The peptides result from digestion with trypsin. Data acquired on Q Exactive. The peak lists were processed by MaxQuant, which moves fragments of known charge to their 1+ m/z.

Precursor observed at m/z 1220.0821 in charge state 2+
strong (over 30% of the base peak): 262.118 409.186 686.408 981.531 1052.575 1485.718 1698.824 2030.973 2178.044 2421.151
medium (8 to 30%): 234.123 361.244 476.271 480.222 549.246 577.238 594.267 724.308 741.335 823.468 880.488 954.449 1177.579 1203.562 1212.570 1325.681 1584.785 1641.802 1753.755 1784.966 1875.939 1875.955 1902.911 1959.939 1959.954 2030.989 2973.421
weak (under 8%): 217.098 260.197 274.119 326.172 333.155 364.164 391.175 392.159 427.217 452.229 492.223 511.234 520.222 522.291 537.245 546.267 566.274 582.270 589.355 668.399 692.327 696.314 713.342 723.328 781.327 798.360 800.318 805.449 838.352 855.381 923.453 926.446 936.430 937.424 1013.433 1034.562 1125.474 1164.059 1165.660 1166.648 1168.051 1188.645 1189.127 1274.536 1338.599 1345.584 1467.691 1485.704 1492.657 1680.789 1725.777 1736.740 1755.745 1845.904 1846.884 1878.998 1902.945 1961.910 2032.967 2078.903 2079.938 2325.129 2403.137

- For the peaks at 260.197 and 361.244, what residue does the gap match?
  Here the gap is 101.047, a match for threonine (T) with its residue mass of 101.048.

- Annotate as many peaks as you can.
  y2 +IK (260.20), y3 +T (361.24), y4 +D (476.27), y5 +L (589.36), y6 +P (686.41), y7 +H (823.47), y8 +G (880.49), y9 +T (981.53), y10 +A (1052.58), y11 +I (1165.66), y12 +C[Carbamidomethyl] (1325.68), y13 +C[Carbamidomethyl] (1485.72), y14 +V (1584.79), y15 +G (1641.80), y16 +G (1698.82), y17 +F (1845.90), y17^2+ (923.45), y18 +G (1902.91), y19 +G (1959.94), y20 +A (2030.97), y21 +F (2178.04), y22 +F (2325.13), b2 +NF (262.12), b3 +F (409.19), b4 +A (480.22), b5 +G (537.25), b6 +G (594.27), b7 +F (741.34), b8 +G (798.36), b9 +G (855.38), b10 +V (954.45), b17 (1753.76), b20 +PLD (2078.90), y6-H2O (668.40), y7-H2O (805.45), y10-H2O (1034.56), b3-H2O (391.18), b3-NH3 (392.16), b5-NH3 (520.22), b6-NH3 (577.24), b7-H2O (723.33), b7-NH3 (724.31), b8-NH3 (781.33), b9-NH3 (838.35), b10-H2O (936.43), b10-NH3 (937.42), b17-NH3 (1736.74), a2 (234.12), a4 (452.23), a6 (566.27), a7 (713.34), a10 (926.45), int. PLD (326.17), int. FAGG (333.16), int. PLDT (427.22)

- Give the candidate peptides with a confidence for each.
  {"NFFAGGFGGVC[Carbamidomethyl]C[Carbamidomethyl]IATGHPLDTIK": 0.99}

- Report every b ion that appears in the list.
  b2, b3, b4, b5, b6, b7, b8, b9, b10, b17 and b20.